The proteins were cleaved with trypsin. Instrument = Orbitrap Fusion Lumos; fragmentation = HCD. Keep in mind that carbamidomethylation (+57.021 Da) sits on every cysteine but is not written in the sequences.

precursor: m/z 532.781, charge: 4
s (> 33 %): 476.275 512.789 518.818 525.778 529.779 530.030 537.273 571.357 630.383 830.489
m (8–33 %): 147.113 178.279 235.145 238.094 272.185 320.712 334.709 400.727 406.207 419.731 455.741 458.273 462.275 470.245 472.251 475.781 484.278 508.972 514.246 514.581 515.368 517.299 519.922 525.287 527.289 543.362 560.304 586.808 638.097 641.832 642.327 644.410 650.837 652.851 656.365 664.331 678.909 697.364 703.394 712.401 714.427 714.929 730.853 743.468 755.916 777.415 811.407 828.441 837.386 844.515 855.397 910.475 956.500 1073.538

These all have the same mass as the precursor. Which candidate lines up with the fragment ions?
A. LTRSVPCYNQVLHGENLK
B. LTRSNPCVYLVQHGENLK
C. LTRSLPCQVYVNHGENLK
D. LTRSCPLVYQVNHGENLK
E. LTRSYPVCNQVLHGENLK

It is C, LTRSLPCQVYVNHGENLK. The counts of b and y ions that match are 4 for A, 4 for B, 18 for C, 11 for D and 4 for E.

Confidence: high, 99%
Interpreted peaks:
147.113  y1
334.709  b6++
406.207  y7++
455.741  y8++
458.273  b4
470.245  b8-NH3++
519.922  y13+++
537.273  y9++
543.362  a5
560.304  y5
571.357  b5
586.808  y10++
641.832  y11-H2O++
642.327  y11-NH3++
650.837  y11++
697.364  y6
730.853  y12++
811.407  y7
828.441  b7
910.475  y8
956.500  b8
1073.538  y9